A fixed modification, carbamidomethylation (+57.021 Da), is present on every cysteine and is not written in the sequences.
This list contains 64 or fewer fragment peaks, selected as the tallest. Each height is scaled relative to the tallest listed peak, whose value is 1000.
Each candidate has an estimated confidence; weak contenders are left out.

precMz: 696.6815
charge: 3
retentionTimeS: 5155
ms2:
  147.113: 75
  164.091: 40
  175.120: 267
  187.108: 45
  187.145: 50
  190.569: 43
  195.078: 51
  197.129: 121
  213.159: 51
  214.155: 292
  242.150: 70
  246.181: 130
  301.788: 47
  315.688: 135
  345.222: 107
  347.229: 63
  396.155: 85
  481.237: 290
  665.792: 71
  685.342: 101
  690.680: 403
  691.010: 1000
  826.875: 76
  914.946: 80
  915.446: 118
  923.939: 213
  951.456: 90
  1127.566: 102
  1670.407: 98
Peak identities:
175.120	y1+ +R
345.222	y3+ +GI
315.688	y5++ +RE
481.237	y8++ +ESD
923.939	y16++
242.150	b2+ +QI
1127.566	b10+
914.946	y16-H2O++
915.446	y16-NH3++
214.155	a2+
690.680	prec-H2O+++
691.010	prec-NH3+++
Candidates:
- QIEGISEVRDESDREGIR | high, 90%
Modified residues: none; Chemical formula: C84H142N28O34; Calculated monoisotopic mass: 2087.0243 Da; Intensity explained: 71%; Bond coverage: 5 of 17; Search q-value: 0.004; Species: Helicobacter pylori; Observed mass: 2087.023 Da; Stretches of unproven order: Q1-I2, E3-D10, E11-D13, R14-E15, G16-I17

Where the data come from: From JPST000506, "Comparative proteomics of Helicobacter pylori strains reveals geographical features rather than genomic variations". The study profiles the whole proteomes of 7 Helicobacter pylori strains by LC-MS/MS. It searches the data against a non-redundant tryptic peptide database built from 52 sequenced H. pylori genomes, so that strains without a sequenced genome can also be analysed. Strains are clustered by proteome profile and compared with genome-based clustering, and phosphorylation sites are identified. Recorded for this sample: organism: Helicobacter pylori. Digestion: trypsin.